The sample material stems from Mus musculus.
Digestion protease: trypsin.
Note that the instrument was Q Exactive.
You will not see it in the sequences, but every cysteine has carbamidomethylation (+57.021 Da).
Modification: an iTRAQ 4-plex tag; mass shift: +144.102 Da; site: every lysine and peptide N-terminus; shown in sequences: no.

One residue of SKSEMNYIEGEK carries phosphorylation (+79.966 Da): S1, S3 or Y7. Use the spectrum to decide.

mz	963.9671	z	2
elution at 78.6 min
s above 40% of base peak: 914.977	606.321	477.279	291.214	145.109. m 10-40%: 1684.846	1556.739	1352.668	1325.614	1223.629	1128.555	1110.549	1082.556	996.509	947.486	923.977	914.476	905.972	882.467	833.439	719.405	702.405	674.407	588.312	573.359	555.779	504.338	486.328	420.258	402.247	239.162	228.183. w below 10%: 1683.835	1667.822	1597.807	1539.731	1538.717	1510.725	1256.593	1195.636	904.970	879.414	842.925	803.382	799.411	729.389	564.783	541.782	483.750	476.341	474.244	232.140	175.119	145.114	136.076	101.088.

Site: S3. Peptide: SKS[+79.9663]EMNYIEGEK. It is S3, and not S1, that fits b1+ at 232.140 and b2+ at 504.338. For y6+ at 882.467, y7+ at 996.509 and y9+ at 1256.593, S3 gives a match and placement on Y7 gives none.

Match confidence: near certain, 99%
Ion assignments: 291.214 y1+, 477.279 y3+, 914.977 precursor-H3PO4++, 145.109 cleaved tag, 606.321 y4+, 947.486 b6-H3PO4+, 1110.549 b7-H3PO4+, 588.312 y4-H2O+, 420.258 y2+, 573.359 b3-H3PO4+, 702.405 b4-H3PO4+, 719.405 y5+, 1352.668 b9-H3PO4+, 486.328 b2-H2O+, 1223.629 b8-H3PO4+, 882.467 y6+, 1325.614 y10-H3PO4+, 555.779 b7-H3PO4++, 504.338 b2+, 996.509 y7+, 402.247 y2-H2O+, 833.439 b5-H3PO4+, 476.341 a2+, 136.076 imm(Y), 474.244 b6-H3PO4++, 799.411 y11-H3PO4++, 1597.807 y11-H3PO4+, 1256.593 y9+, 232.140 b1+